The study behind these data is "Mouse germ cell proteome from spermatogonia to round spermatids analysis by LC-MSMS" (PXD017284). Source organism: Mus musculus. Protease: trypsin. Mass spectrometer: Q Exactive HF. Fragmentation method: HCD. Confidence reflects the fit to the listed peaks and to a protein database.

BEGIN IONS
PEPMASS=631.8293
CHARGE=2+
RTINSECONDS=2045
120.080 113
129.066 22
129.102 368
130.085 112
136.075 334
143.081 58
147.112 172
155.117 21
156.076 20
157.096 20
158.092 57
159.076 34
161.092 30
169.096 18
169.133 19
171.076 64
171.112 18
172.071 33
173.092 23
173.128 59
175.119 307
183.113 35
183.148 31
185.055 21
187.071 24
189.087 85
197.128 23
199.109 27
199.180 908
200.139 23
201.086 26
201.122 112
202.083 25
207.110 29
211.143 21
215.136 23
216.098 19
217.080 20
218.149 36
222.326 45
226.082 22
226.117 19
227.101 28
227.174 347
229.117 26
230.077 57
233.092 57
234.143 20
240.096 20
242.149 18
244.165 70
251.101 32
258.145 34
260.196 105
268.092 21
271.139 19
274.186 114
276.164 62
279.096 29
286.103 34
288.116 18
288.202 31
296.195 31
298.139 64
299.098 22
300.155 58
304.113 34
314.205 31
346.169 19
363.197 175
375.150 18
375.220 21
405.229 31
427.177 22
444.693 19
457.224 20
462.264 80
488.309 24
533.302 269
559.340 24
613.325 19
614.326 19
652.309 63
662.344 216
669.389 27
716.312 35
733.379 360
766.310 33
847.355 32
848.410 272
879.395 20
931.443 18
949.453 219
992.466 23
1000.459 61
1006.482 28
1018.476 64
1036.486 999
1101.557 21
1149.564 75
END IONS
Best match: LLSTDAEAVSTR
How sure: 99%
Modifications: none
Elemental formula: C52H91N15O21
Monoisotopic mass: 1261.6514 Da
Cleavages seen: 11 of 11
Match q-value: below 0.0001
Source protein: Transcription initiation factor TFIID subunit 7 (Taf7, Q9R1C0)
Assigned peaks:
y1 175.12
y2 276.16
y3 363.20
y4 462.26
y5 533.30
y6 662.34
y7 733.38
y8 848.41
y9 949.45
y10 1036.49
y11 1149.56
b2 227.17
b3 314.21
y1-NH3 158.09
y3-NH3 346.17
y9-H2O 931.44
y10-H2O 1018.48
b3-H2O 296.20
a2 199.18
internal DA-CO 159.08
internal ST-CO 161.09
internal ST-H2O 171.08
internal AV 171.11
internal AE-CO 173.09
internal LS-CO 173.13
internal LS-H2O 183.11
internal DA 187.07
internal ST 189.09
internal AE 201.09
internal LS 201.12
internal TD 217.08
internal AVS 258.15
internal STD-H2O 286.10
internal TDA 288.12
internal EAV 300.16
internal STD 304.11
internal STDA 375.15